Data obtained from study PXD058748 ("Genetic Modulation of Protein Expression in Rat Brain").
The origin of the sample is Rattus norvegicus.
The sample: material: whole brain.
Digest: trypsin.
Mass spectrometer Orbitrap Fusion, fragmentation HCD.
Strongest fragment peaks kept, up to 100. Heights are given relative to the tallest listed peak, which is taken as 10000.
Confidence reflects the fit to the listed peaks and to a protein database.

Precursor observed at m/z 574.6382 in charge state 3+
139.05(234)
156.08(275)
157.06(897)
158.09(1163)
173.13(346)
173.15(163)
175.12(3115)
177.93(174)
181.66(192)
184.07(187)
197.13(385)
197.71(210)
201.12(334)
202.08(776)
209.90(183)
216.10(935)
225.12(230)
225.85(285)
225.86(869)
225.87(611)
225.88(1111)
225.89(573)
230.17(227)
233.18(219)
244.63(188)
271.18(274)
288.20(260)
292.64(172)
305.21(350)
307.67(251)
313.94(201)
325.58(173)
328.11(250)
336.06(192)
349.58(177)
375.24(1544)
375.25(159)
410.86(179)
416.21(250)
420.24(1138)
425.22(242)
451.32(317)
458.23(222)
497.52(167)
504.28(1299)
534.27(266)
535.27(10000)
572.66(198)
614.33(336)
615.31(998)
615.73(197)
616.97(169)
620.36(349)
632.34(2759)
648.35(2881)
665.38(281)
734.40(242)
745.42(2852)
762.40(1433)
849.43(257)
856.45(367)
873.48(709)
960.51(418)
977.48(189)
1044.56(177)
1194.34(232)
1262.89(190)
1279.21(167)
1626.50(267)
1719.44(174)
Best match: (+304.21)-DDLNSQLQESLR (prob. 0.99)
PTMs: a TMTpro tag on the N-terminus | Calculated monoisotopic mass: 1720.8916 Da | Precursor error: +0.7 ppm | Intensity explained: 75% | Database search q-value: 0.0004 | Protein's organism: Rattus norvegicus | Observed mass: 1720.893 Da
Explained peaks:
535.27	b2
175.12	y1
648.35	b3
745.42	y6
632.34	y5
375.24	y3
762.40	b4
504.28	y4
158.09	y1-NH3
420.24	b1
615.31	y5-NH3
216.10	int(SQ)
202.08	int(NS)
873.48	y7
960.51	y8
856.45	y7-NH3
305.21	whole tag
620.36	a3
173.13	int(SL-CO)
614.33	y5-H2O
201.12	int(SL)
271.18	y2-NH3
288.20	y2
849.43	b5
307.67	y5-H2O 2+
734.40	a4
458.23	int(LQES)
977.48	b6
184.07	int(NS-H2O)